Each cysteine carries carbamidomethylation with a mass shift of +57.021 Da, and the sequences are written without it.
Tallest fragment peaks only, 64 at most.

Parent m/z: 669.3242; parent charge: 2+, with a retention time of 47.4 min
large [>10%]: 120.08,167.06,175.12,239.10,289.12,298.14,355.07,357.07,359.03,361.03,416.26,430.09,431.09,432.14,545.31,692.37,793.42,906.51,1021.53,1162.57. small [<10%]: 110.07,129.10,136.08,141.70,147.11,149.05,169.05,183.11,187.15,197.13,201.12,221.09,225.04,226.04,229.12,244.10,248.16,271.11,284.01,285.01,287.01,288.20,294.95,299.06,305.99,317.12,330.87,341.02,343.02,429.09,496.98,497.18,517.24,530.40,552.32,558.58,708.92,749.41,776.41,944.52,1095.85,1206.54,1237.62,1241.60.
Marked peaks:
- 793.42: y6
- 692.37: y5
- 1021.53: y8
- 545.31: y4
- 175.12: y1
- 906.51: y7
- 120.08: imm F
- 416.26: y3
- 129.10: a1
- 288.20: y2
Candidates: {"(carb)-LCDLTFEQIR": "90%"}
PTMs: carbamylation on the N-terminus
Precursor mass error: -8.0 ppm
Bond coverage: 8 of 9
Protein: Glycerophosphodiester phosphodiesterase 1 (GDE1, Q9NZC3)
Organism: Homo sapiens
Neutral mass: 1336.634 Da
Residues the ladder does not order: L1-C2

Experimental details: Source organism: Homo sapiens. Peptides were generated by digestion with trypsin. Frag. method: HCD.